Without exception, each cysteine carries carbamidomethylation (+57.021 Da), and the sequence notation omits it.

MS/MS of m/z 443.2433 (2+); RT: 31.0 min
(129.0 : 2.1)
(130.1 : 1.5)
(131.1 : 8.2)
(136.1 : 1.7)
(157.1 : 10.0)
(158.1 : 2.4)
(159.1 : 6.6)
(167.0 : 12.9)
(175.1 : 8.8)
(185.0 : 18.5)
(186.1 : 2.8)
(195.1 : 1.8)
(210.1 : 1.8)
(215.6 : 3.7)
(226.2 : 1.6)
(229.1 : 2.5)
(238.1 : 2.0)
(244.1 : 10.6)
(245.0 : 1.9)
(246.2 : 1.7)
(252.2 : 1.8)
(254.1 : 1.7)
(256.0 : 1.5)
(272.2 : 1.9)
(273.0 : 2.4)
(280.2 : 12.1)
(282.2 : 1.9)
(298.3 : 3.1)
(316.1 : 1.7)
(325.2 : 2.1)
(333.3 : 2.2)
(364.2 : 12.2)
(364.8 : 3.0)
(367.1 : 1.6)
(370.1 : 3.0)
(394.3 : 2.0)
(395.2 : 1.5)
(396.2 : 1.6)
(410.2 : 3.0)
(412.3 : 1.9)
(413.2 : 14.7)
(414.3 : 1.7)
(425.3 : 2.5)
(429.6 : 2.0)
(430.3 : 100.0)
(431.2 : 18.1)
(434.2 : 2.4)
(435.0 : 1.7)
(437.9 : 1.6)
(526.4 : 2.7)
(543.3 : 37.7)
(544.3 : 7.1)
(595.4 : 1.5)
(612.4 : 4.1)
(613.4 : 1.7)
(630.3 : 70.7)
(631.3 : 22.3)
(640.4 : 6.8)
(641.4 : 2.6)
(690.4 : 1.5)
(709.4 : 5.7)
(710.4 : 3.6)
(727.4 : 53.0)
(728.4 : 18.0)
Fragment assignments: y4 430.3, y6 630.3, y7 727.4, y5 543.3, y6 isotope 631.3, y4 isotope 431.2, y7 isotope 728.4, y4-NH3 413.2, y7²⁺ 364.2, y1-H2O 157.1, y1 175.1, a2 131.1, y5 isotope 544.3, b7 640.4, b2 159.1, y7-H2O 709.4, y4²⁺ 215.6, b7 isotope 641.4, y2-NH3 229.1, prec-H2O²⁺ 434.2, y3 333.3, b4-H2O 325.2, b3-H2O 238.1, y4-NH3 isotope 414.3
Interpretation: GTPSLPSAR (almost certain)
PTMs: none | Calculated monoisotopic mass: 884.4716 Da | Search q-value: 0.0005 | Observed mass: 884.472 Da | Order not shown by the fragments: G1-T2

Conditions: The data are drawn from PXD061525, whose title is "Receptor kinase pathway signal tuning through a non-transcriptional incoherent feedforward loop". Organism of origin: Arabidopsis thaliana. Experimental condition: treatment: CLE45 peptide; material: roots; dose: 20 nM; time: 3 h treatment; extract: anti-GFP immunoprecipitate, gel lane 15-250 kDa. The peptides come from proteins digested with trypsin. The instrument in this experiment was Orbitrap Fusion. Fragments were measured at unit resolution, so match them within 0.5 m/z.